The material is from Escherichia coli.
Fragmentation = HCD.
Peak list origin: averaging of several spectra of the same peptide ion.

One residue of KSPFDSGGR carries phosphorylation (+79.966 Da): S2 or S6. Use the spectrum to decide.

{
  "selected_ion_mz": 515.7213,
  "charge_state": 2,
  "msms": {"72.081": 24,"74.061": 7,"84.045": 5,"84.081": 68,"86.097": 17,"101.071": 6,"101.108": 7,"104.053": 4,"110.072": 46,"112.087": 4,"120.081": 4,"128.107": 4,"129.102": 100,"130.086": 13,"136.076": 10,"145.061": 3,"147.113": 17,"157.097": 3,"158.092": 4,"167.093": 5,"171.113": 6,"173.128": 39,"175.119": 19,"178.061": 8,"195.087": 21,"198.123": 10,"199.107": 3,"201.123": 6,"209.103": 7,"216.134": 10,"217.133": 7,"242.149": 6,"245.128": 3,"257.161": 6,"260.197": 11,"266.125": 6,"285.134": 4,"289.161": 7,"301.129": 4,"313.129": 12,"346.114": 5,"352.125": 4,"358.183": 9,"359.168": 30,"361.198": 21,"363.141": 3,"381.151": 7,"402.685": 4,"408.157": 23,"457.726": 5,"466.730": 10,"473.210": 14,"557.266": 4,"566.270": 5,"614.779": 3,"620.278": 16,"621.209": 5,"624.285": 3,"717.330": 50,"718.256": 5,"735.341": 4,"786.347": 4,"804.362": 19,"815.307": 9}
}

S6, not S2, is consistent with b2 at 216.134, y7++ at 408.157 and y7 at 815.307. The site is S6, that is, KSPFDS(ph)GGR.

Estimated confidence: high, 99%
Identified fragments: y1 at 175.119 | y3 at 289.161 | y6 at 718.256 | y7 at 815.307 | y7++ at 408.157 | b2 at 216.134 | y1-NH3 at 158.092 | y4-H3PO4 at 358.183 | y5-H3PO4 at 473.210 | y6-H3PO4 at 620.278 | y7-H3PO4 at 717.330 | y7-H3PO4++ at 359.168 | y8-H3PO4 at 804.362 | y8-H3PO4++ at 402.685 | b2-H2O at 198.123 | b2-NH3 at 199.107 | b5-H2O at 557.266 | a1 at 101.108 | p-H3PO4++ at 466.730 | imm K-NH3 at 84.081 | imm R-NH3 at 112.087 | imm F at 120.081